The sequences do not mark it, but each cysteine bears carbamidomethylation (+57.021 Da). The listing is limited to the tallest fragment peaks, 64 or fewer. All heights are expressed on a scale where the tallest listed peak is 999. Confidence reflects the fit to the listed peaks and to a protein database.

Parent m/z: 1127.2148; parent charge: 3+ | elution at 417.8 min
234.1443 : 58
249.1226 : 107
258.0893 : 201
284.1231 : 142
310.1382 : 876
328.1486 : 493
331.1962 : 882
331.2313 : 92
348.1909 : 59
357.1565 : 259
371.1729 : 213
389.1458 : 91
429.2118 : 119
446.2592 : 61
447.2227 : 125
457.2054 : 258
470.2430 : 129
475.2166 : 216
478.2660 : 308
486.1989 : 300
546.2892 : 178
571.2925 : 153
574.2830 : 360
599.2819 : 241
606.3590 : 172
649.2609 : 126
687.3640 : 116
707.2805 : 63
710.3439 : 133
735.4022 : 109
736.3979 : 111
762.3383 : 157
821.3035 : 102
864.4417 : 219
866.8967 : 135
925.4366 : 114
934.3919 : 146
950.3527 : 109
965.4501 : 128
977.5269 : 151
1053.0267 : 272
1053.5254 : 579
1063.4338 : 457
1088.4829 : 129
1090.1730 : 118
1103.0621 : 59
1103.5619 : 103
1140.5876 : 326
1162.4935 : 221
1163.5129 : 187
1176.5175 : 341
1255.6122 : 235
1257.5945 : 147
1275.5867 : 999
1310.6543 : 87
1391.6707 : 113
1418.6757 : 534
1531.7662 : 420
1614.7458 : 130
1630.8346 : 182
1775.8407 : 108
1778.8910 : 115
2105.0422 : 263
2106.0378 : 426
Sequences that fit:
  IPCVEYGDEIVPETFVIYDYLEEKFPSK 0.99
Theoretical neutral mass: 3378.6258 Da | Precursor error: -0.9 ppm | Matched intensity: 77% | Backbone bonds with an ion: 20 of 27 | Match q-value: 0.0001 | Source protein: Glutathione S-transferase omega (TRIADDRAFT_62357, B3SDJ8) | Protein positions: 68-95 | Measured neutral mass: 3378.623 Da | Order not fixed by the main ion series: I1-C3, G7-D8, P12-F15, S27-K28
Annotation: 234.1443 (y(2)), 249.1226 (int TF), 258.0893 (int PC), 310.1382 (int PET-H2O), 328.1486 (int PET), 331.1962 (y(3)), 348.1909 (int TFV), 357.1565 (int PCV), 371.1729 (b(3)), 389.1458 (int CVE), 470.2430 (b(4)), 475.2166 (int PETF), 478.2660 (y(4)), 486.1989 (int PCVE), 571.2925 (a(5)), 574.2830 (int PETFV), 599.2819 (b(5)), 606.3590 (y(5)), 649.2609 (int PCVEY), 687.3640 (int PETFVI), 735.4022 (y(6)), 762.3383 (b(6)), 864.4417 (y(7)), 934.3919 (b(8)), 977.5269 (y(8)), 1053.0267 (y(17)(2+)), 1053.5254 (y(17)(2+) isotope), 1063.4338 (b(9)), 1140.5876 (y(9)), 1176.5175 (b(10)), 1255.6122 (y(10)), 1275.5867 (b(11)), 1418.6757 (y(11)), 1531.7662 (y(12)), 1630.8346 (y(13)), 2105.0422 (y(17)), 2106.0378 (y(17) isotope)

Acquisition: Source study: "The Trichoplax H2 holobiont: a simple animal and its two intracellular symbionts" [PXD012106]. Organism of origin: Trichoplax sp. H2. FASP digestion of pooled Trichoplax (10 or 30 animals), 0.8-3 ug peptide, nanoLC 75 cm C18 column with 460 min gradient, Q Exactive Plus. Sample details: material: whole animals. The protein sample was treated with trypsin for digestion. Peptide fragmentation: HCD.